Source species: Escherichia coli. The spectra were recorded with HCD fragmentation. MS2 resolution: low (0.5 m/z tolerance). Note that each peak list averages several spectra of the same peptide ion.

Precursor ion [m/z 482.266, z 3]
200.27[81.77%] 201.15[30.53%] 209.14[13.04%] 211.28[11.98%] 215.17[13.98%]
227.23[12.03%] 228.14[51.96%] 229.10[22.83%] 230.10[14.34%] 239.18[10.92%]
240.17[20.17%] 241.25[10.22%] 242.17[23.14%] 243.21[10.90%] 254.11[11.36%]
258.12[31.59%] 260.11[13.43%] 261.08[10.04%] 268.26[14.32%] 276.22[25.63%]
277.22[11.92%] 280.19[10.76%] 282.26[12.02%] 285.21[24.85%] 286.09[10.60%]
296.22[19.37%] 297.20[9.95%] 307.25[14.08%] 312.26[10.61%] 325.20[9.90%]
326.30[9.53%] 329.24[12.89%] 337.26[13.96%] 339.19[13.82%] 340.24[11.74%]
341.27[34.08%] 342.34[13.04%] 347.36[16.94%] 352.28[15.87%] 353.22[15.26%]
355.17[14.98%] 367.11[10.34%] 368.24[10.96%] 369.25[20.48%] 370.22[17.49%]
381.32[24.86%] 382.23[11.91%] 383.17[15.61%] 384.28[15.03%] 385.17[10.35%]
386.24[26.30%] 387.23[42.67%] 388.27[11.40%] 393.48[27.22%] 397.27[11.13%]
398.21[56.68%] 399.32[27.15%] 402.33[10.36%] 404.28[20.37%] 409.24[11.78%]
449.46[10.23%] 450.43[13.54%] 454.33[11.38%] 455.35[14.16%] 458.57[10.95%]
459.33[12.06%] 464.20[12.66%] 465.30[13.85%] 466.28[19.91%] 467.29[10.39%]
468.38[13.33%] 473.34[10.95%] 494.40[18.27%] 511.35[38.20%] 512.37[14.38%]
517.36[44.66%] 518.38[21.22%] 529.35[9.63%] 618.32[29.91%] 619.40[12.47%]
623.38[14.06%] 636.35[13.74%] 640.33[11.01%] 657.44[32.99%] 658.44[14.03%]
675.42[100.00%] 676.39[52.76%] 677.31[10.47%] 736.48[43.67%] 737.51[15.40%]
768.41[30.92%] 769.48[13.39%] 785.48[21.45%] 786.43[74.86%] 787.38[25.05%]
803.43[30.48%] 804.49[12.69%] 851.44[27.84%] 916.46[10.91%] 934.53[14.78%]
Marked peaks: 276.22 (y2 +EK) | 404.28 (y3 +Q) | 517.36 (y4 +L) | 618.32 (y5 +T) | 675.42 (y6 +G) | 803.43 (y7 +Q) | 402.33 (y7++) | 934.53 (y8 +M) | 228.14 (b2 +NL) | 341.27 (b3 +L) | 398.21 (b4 +G) | 511.35 (b5 +L) | 387.23 (y3-NH3) | 388.27 (y3-NH3 M+1) | 512.37 (b5 M+1) | 619.40 (y5 M+1) | 676.39 (y6 M+1) | 804.49 (y7 M+1)
Candidate peptides:
- NLLGLMQGTLQEK (0.99)
Explained intensity: 30% | Taxon: Escherichia coli | Residues whose order the peaks leave open: N1-L2, E12-K13